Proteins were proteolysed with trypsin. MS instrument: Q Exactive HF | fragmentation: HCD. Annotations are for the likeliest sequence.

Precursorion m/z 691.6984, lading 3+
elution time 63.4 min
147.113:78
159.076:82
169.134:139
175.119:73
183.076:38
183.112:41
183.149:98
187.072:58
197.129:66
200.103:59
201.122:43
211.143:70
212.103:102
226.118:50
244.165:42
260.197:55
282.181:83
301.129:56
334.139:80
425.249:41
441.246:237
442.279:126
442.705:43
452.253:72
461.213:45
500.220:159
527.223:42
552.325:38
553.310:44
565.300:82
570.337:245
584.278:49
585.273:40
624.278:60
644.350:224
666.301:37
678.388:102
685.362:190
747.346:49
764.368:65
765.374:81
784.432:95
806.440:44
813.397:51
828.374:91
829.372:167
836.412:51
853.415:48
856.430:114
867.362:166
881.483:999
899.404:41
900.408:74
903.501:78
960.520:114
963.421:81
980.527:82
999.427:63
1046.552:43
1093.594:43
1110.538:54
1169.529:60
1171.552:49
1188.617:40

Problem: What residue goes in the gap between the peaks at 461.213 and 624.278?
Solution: The gap amounts to 163.065; the matching residue is tyrosine (Y) at residue mass 163.063.

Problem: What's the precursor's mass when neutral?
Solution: Using (m/z − 1.00728) × 3, the mass is 2072.073 Da.

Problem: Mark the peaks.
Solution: y1 175.12, y4 442.28, y5 570.34, y6 685.36, y7 784.43, y8 881.48, y8++ 441.25, b2 200.10, b4 461.21, b5 624.28, b8 867.36, y4-NH3 425.25, y5-NH3 553.31, b2-NH3 183.08, b9-NH3 963.42, internal VP-CO 169.13, internal VP 197.13, internal QP 226.12

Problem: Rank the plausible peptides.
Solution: AQNFYAGDIIVPVDQPGIR
P(correct): 99%
Lower-ranked matches: none in contention
Probable second peptide in the scan: DAFLHYHDLGPQLSSMLK [z=3] - y1 147.11, b2 187.07, y2 260.20, b3 334.14, y5 565.30, y6 678.39, b6 747.35, y7 806.44, y8 903.50, y9 960.52, b8 999.43